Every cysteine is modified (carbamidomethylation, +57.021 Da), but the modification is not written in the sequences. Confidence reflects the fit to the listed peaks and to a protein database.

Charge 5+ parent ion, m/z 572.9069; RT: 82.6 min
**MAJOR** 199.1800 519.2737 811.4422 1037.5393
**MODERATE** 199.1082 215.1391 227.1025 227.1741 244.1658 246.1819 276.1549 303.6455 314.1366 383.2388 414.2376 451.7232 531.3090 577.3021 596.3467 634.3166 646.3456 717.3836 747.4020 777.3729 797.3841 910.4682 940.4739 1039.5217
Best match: LILGSSLTELGYKDGLYPESQNVHVK
How sure: 90%
Formula: C129H206N32O41
Calculated mass: 2859.5018 Da
Error: -1.3 ppm
Protein's organism: Streptococcus mutans
Residues whose order the peaks leave open: L3-Y17, S20-Q21, N22-V23, V25-K26
What each peak is: int(PE-CO) (199.1082) | a2 (199.1800) | int(LT) (215.1391) | int(PE) (227.1025) | b2 (227.1741) | y2 (246.1819) | int(PES) (314.1366) | y3 (383.2388) | y9++ (519.2737) | y5 (596.3467) | y7 (811.4422) | y8 (940.4739) | y9 (1037.5393)

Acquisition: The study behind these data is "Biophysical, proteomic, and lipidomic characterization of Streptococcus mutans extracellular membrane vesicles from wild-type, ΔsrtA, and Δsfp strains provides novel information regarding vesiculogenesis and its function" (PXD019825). Organism: Streptococcus mutans serotype C. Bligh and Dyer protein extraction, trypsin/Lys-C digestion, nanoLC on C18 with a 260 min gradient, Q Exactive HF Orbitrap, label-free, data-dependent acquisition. Experimental condition: material: cytoplasmic membrane; medium: Terleckyj defined medium; genotype: srtA deletion. Cleaved with trypsin. What were the spectra measured on? Q Exactive HF.